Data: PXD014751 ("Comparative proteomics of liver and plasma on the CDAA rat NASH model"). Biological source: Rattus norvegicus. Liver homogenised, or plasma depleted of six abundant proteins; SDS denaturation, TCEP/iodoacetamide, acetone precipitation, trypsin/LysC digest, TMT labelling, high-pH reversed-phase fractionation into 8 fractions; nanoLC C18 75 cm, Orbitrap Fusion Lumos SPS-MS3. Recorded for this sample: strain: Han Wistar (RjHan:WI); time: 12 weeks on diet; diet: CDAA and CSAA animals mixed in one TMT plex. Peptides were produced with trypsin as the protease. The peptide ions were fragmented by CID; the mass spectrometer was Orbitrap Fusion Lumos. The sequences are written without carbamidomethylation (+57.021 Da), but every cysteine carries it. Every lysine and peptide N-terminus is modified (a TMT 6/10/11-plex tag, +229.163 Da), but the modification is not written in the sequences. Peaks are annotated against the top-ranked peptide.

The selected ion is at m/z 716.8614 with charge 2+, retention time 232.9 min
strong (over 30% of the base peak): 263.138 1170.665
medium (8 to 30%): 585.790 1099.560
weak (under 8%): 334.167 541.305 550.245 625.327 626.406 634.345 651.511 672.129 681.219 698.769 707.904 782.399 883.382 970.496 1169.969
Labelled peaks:
263.138  y2
334.167  y3
550.245  y5
782.399  b4
970.496  b6
1099.560  b7
Proposed sequence: YFEITSEAPF (prob. 99%)
Modified residues: only the fixed ones | Formula: C66[13C]4H98N11[15N]O20 | Matched intensity: 28% | Protein match: Coronin-1A (Coro1a, Q91ZN1) | Residues: 294-303 | Protein's organism: Rattus norvegicus | Order not shown by the fragments: Y1-I4, P9-F10